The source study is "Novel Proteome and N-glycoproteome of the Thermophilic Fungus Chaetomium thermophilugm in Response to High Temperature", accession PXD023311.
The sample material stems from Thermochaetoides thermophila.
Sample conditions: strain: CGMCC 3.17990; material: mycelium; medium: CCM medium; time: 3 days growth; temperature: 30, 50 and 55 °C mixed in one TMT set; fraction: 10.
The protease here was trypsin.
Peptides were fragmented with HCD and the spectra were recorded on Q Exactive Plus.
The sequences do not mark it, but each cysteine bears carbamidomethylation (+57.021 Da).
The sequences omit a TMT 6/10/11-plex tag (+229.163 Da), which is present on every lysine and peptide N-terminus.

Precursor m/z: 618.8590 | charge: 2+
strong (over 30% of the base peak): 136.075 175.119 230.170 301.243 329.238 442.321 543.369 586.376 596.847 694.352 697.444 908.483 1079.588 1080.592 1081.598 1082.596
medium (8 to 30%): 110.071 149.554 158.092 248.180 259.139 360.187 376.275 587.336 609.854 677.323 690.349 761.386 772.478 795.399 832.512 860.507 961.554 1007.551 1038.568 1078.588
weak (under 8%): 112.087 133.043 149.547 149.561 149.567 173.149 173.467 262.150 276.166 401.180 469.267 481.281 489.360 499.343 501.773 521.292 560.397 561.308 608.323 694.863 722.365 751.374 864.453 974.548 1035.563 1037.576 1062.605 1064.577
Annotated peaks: 112.087 = R-17 immonium, 136.075 = Y immonium, 158.092 = y1-17, 175.119 = y1, 230.170 = intact tag, 259.139 = y2-17, 276.166 = y2, 301.243 = a1, 329.238 = b1, 360.187 = y3-17, 442.321 = b2, 543.369 = b3, 609.854 = precursor-18^2+, 677.323 = y6-17, 694.352 = y6, 697.444 = b5, 795.399 = y7, 832.512 = a6, 860.507 = b6, 908.483 = y8, 961.554 = b7, 1062.605 = b8
Proposed sequence: VLTPGYTTR
Conf.: secure, 99%
Mods: only the fixed ones; Calculated mass: 1235.7077 Da; From protein: Ser/thr protein phosphatase family-like protein (CTHT_0008110, G0RZY9); Residues: 514-522; Taxon: Chaetomium thermophilum; Observed mass: 1235.703 Da; Termini: one end was not made by the enzyme